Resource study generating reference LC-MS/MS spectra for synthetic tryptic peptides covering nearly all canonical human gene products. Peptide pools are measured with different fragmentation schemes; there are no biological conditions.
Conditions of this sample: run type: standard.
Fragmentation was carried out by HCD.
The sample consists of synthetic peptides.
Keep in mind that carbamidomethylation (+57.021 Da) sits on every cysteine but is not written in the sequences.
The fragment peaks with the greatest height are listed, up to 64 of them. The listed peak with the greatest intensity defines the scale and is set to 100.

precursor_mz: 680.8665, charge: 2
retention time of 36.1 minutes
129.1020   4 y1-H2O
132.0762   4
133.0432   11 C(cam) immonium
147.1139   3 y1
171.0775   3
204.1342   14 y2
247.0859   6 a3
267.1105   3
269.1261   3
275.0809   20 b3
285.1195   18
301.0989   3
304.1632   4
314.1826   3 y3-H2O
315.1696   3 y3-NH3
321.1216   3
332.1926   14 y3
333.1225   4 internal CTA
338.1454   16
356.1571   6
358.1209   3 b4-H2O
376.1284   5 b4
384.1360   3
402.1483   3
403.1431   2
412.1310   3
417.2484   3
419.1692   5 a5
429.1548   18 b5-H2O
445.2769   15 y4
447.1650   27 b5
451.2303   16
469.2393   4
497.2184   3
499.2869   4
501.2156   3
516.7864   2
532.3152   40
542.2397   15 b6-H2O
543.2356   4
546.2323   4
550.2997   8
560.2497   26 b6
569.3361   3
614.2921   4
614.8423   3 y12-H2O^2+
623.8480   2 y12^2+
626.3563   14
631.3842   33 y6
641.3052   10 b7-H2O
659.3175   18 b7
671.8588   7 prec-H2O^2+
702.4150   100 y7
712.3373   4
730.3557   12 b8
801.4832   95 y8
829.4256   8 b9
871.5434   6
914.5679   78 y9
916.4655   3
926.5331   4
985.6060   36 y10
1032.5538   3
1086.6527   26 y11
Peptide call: GGCTALVAVSLQGK
How sure: 99%
Other candidates: n/a
Modified residues: only the fixed ones
Calculated mass: 1359.7180 Da
Error: +0.3 ppm
Measured neutral mass: 1359.718 Da
Stretches of unproven order: none